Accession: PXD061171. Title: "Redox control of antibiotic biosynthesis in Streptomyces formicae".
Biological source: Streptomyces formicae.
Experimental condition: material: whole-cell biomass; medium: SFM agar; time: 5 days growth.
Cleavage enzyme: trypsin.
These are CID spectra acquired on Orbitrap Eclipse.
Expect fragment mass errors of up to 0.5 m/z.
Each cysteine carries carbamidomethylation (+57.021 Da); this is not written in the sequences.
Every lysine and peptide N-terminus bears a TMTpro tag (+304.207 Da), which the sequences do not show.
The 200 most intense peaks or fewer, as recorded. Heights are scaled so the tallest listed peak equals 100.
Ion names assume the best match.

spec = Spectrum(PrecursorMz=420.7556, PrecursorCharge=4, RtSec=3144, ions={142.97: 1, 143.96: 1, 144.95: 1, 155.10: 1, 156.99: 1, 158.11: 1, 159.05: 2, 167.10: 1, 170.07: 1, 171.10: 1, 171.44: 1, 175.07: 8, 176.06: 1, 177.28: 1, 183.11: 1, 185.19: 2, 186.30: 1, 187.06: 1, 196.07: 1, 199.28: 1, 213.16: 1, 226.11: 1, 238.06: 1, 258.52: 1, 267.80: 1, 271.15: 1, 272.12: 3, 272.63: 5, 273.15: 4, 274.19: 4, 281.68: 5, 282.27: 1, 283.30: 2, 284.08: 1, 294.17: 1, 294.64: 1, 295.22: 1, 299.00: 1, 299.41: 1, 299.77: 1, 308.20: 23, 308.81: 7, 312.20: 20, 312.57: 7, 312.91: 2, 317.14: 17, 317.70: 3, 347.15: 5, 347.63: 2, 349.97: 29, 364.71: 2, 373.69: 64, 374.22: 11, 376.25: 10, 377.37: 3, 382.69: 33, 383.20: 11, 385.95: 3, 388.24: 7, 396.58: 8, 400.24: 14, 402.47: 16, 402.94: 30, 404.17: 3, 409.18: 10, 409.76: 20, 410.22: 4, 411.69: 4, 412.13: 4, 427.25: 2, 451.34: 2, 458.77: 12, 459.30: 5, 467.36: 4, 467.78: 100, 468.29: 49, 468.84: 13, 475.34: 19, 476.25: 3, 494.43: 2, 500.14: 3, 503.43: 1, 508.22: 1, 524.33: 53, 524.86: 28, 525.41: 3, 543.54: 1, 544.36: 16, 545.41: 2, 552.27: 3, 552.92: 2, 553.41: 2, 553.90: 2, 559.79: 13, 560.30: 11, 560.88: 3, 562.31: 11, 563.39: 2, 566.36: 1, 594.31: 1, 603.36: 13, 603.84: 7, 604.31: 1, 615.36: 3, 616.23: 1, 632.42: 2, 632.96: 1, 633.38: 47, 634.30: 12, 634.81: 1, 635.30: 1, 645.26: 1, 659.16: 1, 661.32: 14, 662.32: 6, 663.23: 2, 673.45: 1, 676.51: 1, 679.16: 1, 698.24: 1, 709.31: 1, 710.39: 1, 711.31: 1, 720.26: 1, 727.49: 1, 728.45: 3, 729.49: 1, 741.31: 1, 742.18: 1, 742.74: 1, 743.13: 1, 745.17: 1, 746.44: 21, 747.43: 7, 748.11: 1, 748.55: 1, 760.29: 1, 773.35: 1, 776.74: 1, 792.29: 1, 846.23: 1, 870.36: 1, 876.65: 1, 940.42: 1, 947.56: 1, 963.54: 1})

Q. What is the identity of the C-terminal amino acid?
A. R = arginine.

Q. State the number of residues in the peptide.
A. It has 13 residues.

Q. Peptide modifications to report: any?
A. No modifications to list.

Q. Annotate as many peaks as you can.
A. 175.07: y1 | 312.20: y2 | 349.97: y9^3+ | 376.25: b1 | 377.37: b1 isotope | 382.69: y6^2+ | 402.94: y11^3+ | 409.18: y3 | 458.77: b7^2+ | 467.78: y8^2+ | 475.34: b2 | 476.25: b2 isotope | 524.33: y9^2+ | 544.36: b3-H2O | 545.41: b3-H2O isotope | 559.79: y10^2+ | 562.31: b3 | 563.39: b3 isotope | 603.36: y11^2+ | 615.36: b4-H2O | 616.23: b4-H2O isotope | 633.38: b4 | 634.30: b4 isotope | 728.45: b5-H2O | 729.49: b5-H2O isotope | 746.44: b5

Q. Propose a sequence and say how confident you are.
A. AVSALVAAQRPHR (99%)

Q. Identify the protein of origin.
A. Uncharacterized protein (KY5_0694c, A0A291Q287), residues 161 to 173.

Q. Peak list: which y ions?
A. y1, y2, y3, y6, y8, y9, y10 and y11.

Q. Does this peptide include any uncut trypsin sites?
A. Zero.

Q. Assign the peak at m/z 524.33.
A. Peak m/z 524.33 -> y9^2+: the last 9 residues (LVAAQRPHR), charge 2+.